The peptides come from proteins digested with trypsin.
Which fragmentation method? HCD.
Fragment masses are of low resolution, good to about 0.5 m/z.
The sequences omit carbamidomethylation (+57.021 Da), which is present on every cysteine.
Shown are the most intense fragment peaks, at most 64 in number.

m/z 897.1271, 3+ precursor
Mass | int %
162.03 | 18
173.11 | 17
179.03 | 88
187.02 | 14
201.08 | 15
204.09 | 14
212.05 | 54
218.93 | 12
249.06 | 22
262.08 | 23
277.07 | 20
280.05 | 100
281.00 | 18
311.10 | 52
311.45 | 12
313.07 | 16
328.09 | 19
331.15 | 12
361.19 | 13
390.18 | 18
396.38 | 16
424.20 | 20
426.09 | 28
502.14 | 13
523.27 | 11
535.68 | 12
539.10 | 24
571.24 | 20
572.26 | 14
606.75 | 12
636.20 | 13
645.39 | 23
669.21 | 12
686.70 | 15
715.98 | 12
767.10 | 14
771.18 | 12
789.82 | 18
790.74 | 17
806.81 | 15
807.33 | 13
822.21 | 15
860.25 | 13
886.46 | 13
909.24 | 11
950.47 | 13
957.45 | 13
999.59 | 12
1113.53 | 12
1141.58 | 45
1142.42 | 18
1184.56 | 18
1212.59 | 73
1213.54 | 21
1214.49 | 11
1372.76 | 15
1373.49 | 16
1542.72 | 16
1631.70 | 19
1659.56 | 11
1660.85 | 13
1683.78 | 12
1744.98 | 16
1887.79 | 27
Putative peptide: LYLVRPEQAAACSTVLDPNVLVTC [99%]
Chemical formula: C117H193N31O37S2 | Mass error: -0.8 ppm | Intensity explained: 43% | Observed mass: 2688.359 Da | Order not fixed by the main ion series: L1-Y2, V4-R5, P6-Q8, S13-D17, P18-V22
Annotated peaks:
ion	m/z
y1	179.03
a2	249.06
y2-H2O	262.08
b2	277.07
y2	280.05
y3-H2O	361.19
b3	390.18
b9++	535.68
b10++	571.24
b11++	606.75
b5	645.39
b12++	686.70
b8	999.59
b10	1141.58
b10 13C	1142.42
b11	1212.59
b12	1372.76
b14-H2O	1542.72
b17	1887.79